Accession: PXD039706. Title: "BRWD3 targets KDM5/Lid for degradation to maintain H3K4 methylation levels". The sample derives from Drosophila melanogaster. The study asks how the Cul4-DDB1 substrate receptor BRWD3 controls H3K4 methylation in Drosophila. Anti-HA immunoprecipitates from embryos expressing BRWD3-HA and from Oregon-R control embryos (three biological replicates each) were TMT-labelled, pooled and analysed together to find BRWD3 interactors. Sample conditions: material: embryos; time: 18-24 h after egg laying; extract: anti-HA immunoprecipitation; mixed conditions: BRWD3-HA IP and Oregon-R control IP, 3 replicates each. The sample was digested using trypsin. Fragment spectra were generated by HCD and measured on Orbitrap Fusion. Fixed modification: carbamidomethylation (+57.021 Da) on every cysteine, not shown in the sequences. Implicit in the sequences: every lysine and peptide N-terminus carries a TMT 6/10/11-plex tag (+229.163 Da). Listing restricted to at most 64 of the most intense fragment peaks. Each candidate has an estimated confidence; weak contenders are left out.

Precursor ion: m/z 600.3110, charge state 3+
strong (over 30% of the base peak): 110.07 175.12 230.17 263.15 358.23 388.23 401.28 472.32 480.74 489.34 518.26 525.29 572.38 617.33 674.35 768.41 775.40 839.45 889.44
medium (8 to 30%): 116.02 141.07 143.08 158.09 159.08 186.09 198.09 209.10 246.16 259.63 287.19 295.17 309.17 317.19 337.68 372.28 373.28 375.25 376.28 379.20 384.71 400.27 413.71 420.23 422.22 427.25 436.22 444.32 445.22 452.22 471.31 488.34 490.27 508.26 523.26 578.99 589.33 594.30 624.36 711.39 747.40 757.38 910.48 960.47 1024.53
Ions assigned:
175.12  y(1)
246.16  y(2)
317.19  y(3)
388.23  y(4)
525.29  y(5)
263.15  y(5)^2
624.36  y(6)
711.39  y(7)
768.41  y(8)
384.71  y(8)^2
839.45  y(9)
420.23  y(9)^2
910.48  y(10)
1024.53  y(11)
358.23  b(1)
518.26  b(2)
617.33  b(3)
674.35  b(4)
775.40  b(5)
889.44  b(6)
960.47  b(7)
158.09  y(1)-NH3
508.26  y(5)-NH3
757.38  b(5)-H2O
490.27  a(2)
589.33  a(3)
747.40  a(5)
141.07  int(GT-H2O)
143.08  int(AA)
159.08  int(GT)
186.09  int(NA)
209.10  int(HA)
110.07  imm. H
230.17  tag ion
Peptide call: QCVGTNAAGSVHAAAR
P(correct): 0.99
Modifications: only the fixed ones | Chemical formula: C70[13C]4H124N25[15N]O24S | Calculated mass: 1797.9107 Da | Mass error: +0.3 ppm | Share of listed intensity explained: 64% | Bonds covered: 15 of 15 | Measured neutral mass: 1797.911 Da | Termini: one end was not made by the enzyme